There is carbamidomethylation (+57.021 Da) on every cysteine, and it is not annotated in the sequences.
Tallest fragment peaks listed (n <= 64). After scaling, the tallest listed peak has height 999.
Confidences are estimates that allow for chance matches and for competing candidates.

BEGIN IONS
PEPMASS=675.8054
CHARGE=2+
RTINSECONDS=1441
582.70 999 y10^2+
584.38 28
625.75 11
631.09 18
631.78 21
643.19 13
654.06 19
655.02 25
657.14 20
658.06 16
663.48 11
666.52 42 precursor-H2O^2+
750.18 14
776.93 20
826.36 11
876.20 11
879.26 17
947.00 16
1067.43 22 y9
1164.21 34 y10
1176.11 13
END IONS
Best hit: SVPGMENAQMMR, 90%
Mods: none; Molecular formula: C53H91N17O18S3; Theoretical neutral mass: 1349.5890 Da; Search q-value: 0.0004; Source protein: tRNA uridine 5-carboxymethylaminomethyl modification enzyme MnmG (mnmG, A0A2T5IIG2); Position in protein: 330-341; Protein's organism: Trichococcus patagoniensis; Order taken from the database: S1-V2, G4-R12

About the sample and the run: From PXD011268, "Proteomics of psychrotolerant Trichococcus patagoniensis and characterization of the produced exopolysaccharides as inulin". The material is from Trichococcus patagoniensis. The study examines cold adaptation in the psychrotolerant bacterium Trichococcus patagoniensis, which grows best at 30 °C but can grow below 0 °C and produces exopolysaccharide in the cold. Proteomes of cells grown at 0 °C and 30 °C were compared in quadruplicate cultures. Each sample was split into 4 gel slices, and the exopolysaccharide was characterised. Sample details: strain: DSM 18806T; material: cells; treatment: growth at 0 °C; extract: French press lysate, in-gel tryptic digest; fraction: gel slice b. The proteins were cleaved with trypsin. Acquired on LTQ Orbitrap with CID. Fragments were measured at unit resolution, so match them within 0.5 m/z.